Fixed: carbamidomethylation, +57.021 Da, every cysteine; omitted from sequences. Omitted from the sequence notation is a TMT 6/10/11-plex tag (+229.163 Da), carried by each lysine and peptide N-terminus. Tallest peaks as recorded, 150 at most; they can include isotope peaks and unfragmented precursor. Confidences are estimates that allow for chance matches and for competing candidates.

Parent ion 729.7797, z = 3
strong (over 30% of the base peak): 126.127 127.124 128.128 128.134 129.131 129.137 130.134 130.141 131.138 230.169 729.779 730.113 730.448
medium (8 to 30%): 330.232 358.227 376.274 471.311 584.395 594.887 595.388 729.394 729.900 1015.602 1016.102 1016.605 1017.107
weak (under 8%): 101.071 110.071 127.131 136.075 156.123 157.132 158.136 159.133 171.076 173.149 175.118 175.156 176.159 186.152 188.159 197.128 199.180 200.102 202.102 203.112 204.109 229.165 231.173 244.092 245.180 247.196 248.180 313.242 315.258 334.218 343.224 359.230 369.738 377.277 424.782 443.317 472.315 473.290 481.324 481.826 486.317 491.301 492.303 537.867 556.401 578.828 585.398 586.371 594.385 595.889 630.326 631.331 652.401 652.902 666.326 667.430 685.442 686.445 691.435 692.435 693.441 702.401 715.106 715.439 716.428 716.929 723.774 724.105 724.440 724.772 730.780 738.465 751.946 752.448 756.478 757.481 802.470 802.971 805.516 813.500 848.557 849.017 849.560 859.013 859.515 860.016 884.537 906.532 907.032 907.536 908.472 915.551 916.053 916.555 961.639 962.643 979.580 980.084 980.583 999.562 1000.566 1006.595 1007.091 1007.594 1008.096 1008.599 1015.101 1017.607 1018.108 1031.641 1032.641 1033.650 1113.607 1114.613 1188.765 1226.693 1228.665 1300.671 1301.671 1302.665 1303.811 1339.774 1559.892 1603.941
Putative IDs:
  QIITAQDNIIKDK (confidence 99%)
Modifications: only the fixed ones; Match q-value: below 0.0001; Source protein: Structural maintenance of chromosomes protein 2 (Smc2, Q8CG48); Location: 880-892; Organism: Mus musculus; Neutral mass: 2186.317 Da
Fragment ions:
y1	376.274
y2	491.301
y3	848.557
y3(2+)	424.782
y4	961.639
y4(2+)	481.324
y5(2+)	537.867
y6	1188.765
y6(2+)	594.887
y7(2+)	652.401
y8(2+)	716.428
y9(2+)	751.946
y10	1603.941
y10(2+)	802.470
y11(2+)	859.013
y12(2+)	915.551
b1	358.227
b2	471.311
b3	584.395
b4	685.442
b5	756.478
b6	884.537
b7	999.562
b8	1113.607
b9	1226.693
b10	1339.774
b11(2+)	849.017
b12(2+)	906.532
y2-H2O	473.290
y6-NH3(2+)	586.371
b4-H2O	667.430
b5-H2O	738.465
a1	330.232
a2	443.317
a3	556.401
prec-H2O(3+)	723.774
prec-NH3(3+)	724.105
prec(3+)	729.779
int AQ	200.102
int QD	244.092
imm. Q	101.071
whole tag	230.169
tag reporter	126.127
tag reporter	127.124
tag reporter	127.131
tag reporter	128.128
tag reporter	128.134
tag reporter	129.131
tag reporter	129.137
tag reporter	130.134
tag reporter	130.141
tag reporter	131.138
whole tag iso1	231.173
b1 iso1	359.230
y1 iso1	377.277
b2 iso1	472.315
y4(2+) iso1	481.826
y2 iso1	492.303
b3 iso1	585.398
y6(2+) iso1	595.388
y6(2+) iso2	595.889
y7(2+) iso1	652.902
b4 iso1	686.445
y8(2+) iso1	716.929
prec-NH3(3+) iso1	724.440
prec-NH3(3+) iso2	724.772
prec(3+) iso1	730.113
prec(3+) iso2	730.448
prec(3+) iso3	730.780
y9(2+) iso1	752.448
b5 iso1	757.481
y10(2+) iso1	802.971
y3 iso1	849.560
y11(2+) iso1	859.515
y11(2+) iso2	860.016
b12(2+) iso1	907.032
b12(2+) iso2	907.536
y12(2+) iso1	916.053
y12(2+) iso2	916.555
y4 iso1	962.643
b7 iso1	1000.566
b8 iso1	1114.613

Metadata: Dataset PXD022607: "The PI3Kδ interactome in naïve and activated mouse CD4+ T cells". The material is from Mus musculus. Experimental condition: material: CD4+ T cell blasts; extract: streptavidin affinity purification; mixed: p110δ-AviTag vs control pull-down, unstimulated vs TCR-stimulated. Digestion protease: trypsin. Peptides were fragmented with HCD and the spectra were recorded on Q Exactive Plus.